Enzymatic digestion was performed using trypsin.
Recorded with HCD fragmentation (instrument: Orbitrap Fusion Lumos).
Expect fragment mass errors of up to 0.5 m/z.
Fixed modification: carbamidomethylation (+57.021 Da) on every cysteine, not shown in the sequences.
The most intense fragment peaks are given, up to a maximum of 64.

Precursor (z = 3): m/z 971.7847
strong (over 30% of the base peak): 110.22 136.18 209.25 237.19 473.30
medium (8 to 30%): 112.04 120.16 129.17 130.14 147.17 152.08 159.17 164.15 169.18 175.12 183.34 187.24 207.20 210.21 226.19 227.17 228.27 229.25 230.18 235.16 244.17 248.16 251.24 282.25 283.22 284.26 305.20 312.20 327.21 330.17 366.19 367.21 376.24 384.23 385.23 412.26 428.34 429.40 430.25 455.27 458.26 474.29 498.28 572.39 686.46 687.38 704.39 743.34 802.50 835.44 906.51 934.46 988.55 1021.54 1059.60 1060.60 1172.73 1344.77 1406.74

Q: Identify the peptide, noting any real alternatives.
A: {"HVFNGMGYDGDNISPHLAWDDVPAGTK": "confident, 99%"}

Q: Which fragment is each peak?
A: 473.30: y5; 209.25: a2; 237.19: b2; 136.18: Imm-Y; 110.22: Imm-H; 129.17: y1-H2O; 366.19: b3-H2O; 474.29: y5 iso1; 305.20: y3; 572.39: y6; 147.17: y1; 1059.60: y10; 455.27: y5-H2O; 384.23: b3; 687.38: y7; 1172.73: y11; 686.46: b6; 1021.54: b9; 988.55: y9; 802.50: y8; 376.24: y4; 230.18: y2-H2O; 248.16: y2; 906.51: b8; 120.16: Imm-F; 1060.60: y10 iso1; 743.34: b7; 159.17: Imm-W; 498.28: b4; 1406.74: y13